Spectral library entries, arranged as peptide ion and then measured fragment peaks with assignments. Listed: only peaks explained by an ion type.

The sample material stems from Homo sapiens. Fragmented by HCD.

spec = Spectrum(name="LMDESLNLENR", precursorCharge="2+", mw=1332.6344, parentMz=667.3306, peaks=[
    (175.1215, 8.4, "y1"),
    (200.1423, 1.6, "int. LN-CO"),
    (217.0847, 4.7, "int. ES"),
    (217.1400, 65.7, "a2"),
    (228.1376, 2.1, "int. LN"),
    (245.0800, 8.9, "int. DE"),
    (245.1349, 15.1, "b2"),
    (247.0773, 8.3, "int. MD"),
    (272.1393, 3.9, "y2-NH3"),
    (289.1659, 18.9, "y2"),
    (314.1031, 6.4, "int. DES-H2O"),
    (332.1138, 7.1, "int. DES"),
    (360.1637, 16.7, "b3"),
    (376.1210, 5.9, "int. MDE"),
    (400.1994, 1.2, "y3-H2O"),
    (418.2102, 16.6, "y3"),
    (463.1549, 1.6, "int. MDES"),
    (489.2078, 1.9, "b4"),
    (514.2704, 1.4, "y4-NH3"),
    (531.2959, 15.5, "y4"),
    (628.3178, 1.8, "y5-NH3"),
    (645.3405, 38.1, "y5"),
    (758.4269, 25.2, "y6"),
    (845.4591, 49.5, "y7"),
    (956.4953, 5.5, "y8-H2O"),
    (974.5059, 26.8, "y8"),
    (1071.5205, 5.5, "y9-H2O"),
    (1089.5325, 100.0, "y9"),
    (1220.5698, 13.3, "y10")
])
Match confidence: very high, 99%

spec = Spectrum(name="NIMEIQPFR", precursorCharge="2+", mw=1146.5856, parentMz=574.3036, peaks=[
    (120.0814, 2.2, "imm(F)"),
    (175.1197, 8.0, "y1"),
    (200.1403, 86.7, "a2"),
    (217.1367, 2.8, "int. IM-CO"),
    (228.1353, 22.5, "b2"),
    (233.0963, 2.2, "int. ME-CO"),
    (242.1512, 1.7, "int. IQ"),
    (245.1304, 2.0, "int. IM"),
    (261.0917, 7.5, "int. ME"),
    (305.1614, 1.9, "y2-NH3"),
    (342.1505, 1.6, "b3-NH3"),
    (359.1755, 5.4, "b3"),
    (374.1764, 3.4, "int. IME"),
    (402.2154, 9.6, "y3-NH3"),
    (419.2419, 21.4, "y3"),
    (488.2187, 4.3, "b4"),
    (529.2928, 3.4, "y4-H2O"),
    (530.2761, 4.7, "y4-NH3"),
    (547.3016, 12.0, "y4"),
    (660.3851, 27.8, "y5"),
    (771.4155, 2.7, "y6-H2O"),
    (789.4284, 35.8, "y6"),
    (903.4469, 2.2, "y7-NH3"),
    (920.4688, 100.0, "y7")
])
Match confidence: very high, 99%

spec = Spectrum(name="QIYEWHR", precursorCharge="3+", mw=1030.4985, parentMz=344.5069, peaks=[
    (110.0719, 8.7, "imm(H)"),
    (136.0756, 100.0, "imm(Y)"),
    (156.5915, 5.0, "y2²⁺"),
    (159.0920, 35.6, "imm(W)"),
    (175.1188, 66.4, "y1"),
    (224.1386, 13.7, "b2-H2O"),
    (241.1183, 26.1, "y3-NH3²⁺"),
    (249.6320, 13.1, "y3²⁺"),
    (265.1175, 33.8, "int. YE-CO"),
    (293.1131, 16.2, "int. YE"),
    (305.1473, 41.1, "y4-H2O²⁺"),
    (312.1783, 52.3, "y2"),
    (338.5029, 36.7, "precursor-H2O³⁺"),
    (387.2038, 10.5, "b3-H2O"),
    (395.6858, 33.6, "y5²⁺"),
    (498.2600, 66.9, "y3"),
    (516.2435, 8.1, "b4-H2O"),
    (627.3008, 36.4, "y4")
])
Match confidence: very high, 99%